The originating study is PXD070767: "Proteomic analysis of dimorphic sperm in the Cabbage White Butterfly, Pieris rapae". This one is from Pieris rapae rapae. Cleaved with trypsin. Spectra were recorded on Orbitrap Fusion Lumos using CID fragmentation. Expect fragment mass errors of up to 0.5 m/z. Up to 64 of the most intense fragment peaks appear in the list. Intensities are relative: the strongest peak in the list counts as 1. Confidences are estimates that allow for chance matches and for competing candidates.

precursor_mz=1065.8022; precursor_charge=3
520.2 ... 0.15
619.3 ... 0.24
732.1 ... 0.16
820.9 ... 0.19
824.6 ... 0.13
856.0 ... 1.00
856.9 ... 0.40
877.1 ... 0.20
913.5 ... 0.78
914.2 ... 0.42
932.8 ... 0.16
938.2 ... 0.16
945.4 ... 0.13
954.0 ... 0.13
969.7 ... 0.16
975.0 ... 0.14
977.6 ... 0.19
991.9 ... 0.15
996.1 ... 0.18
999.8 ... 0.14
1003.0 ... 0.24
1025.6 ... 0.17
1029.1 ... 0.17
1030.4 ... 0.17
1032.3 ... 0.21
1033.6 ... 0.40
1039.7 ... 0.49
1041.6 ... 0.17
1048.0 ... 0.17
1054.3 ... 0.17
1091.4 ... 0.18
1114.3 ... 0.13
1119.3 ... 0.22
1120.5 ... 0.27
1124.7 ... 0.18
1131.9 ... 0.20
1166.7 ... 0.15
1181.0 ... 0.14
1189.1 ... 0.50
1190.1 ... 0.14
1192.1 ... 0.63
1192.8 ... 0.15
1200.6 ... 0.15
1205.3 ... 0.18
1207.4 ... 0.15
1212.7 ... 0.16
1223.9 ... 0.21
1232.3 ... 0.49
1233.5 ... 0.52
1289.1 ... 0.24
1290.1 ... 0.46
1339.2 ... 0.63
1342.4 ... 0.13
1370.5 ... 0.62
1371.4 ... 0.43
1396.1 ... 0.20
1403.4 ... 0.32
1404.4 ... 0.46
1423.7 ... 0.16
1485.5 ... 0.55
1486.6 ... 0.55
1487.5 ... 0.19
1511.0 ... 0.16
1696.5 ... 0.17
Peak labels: y9 at 1032.3 | y10 +S at 1119.3 | y15²⁺ at 856.0 | y16²⁺ +D at 913.5 | y17²⁺ +I at 969.7 | y20²⁺ +EHG at 1131.9 | y21²⁺ +D at 1189.1 | y22²⁺ +S at 1232.3 | y23²⁺ +I at 1289.1 | y25²⁺ +EV at 1403.4 | b4 at 619.3 | b5 +I at 732.1 | b11 at 1370.5 | b12 +D at 1485.5 | b14 +PN at 1696.5 | b26²⁺ at 1511.0 | b11 iso1 at 1371.4 | b12 iso1 at 1486.6
ID: [+57.0215]-FWEVISDEHGIDPNGC[+57.0215]YSGDSDLQLER
ID confidence: 70%
Also possible: something unlisted [30%]
Observed mass: 3194.385 Da